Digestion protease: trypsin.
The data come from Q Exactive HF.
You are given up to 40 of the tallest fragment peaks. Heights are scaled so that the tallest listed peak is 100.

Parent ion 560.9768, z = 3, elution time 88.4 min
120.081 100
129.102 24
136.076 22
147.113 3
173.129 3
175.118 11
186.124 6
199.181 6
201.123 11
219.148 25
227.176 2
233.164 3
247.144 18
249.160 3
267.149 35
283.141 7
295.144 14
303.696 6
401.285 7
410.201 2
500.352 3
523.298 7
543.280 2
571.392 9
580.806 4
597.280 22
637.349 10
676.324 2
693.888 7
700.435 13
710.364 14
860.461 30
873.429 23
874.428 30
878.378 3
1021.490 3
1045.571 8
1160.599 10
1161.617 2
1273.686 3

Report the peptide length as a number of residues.
14 residues in total.

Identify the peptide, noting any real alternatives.
FFILDGKC[Carbamidomethyl]EAVLLR
Confidence in the match: 0.99

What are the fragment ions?
120.081 Imm-F; 267.149 a2; 860.461 y7; 295.144 b2; 700.435 y6; 175.118 y1; 1160.599 y10; 637.349 y11++; 571.392 y5; 1045.571 y9; 401.285 y3; 523.298 y9++; 693.888 y12++; 186.124 internal GK; 199.181 internal IL-CO; 580.806 y10++; 1273.686 y11; 500.352 y4; 227.176 internal IL